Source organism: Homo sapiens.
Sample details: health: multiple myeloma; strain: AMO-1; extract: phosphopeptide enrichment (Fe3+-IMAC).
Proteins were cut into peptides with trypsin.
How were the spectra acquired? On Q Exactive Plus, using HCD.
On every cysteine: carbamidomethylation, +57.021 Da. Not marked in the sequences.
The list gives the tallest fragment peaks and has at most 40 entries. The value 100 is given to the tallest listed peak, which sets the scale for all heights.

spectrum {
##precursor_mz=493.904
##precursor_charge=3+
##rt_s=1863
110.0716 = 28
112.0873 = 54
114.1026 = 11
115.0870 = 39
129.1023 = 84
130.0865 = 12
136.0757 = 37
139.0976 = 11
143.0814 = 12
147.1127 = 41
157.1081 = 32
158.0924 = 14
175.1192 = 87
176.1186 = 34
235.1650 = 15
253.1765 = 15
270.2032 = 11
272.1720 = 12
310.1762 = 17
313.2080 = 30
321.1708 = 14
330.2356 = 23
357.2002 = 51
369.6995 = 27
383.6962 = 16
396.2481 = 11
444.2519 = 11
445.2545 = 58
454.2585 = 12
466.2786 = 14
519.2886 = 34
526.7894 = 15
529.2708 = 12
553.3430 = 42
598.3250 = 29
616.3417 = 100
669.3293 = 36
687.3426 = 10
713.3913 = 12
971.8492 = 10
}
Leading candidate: KREDS[Phospho]APPSSVAR
Reliability: 90%
Elemental formula: C57H99N20O24P
Calculated monoisotopic mass: 1478.6879 Da
Explained intensity: 42%
Cleavages seen: 5 of 12
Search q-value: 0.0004
Observed mass: 1478.690 Da
Assignments: 616.3417 y6, 175.1192 y1, 112.0873 Imm-R-NH3, 357.2002 y7 2+, 669.3293 b6-H3PO4, 519.2886 y5, 157.1081 y1-H2O, 598.3250 y6-H2O, 383.6962 b7-H3PO4 2+, 158.0924 y1-NH3, 529.2708 b4, 713.3913 y7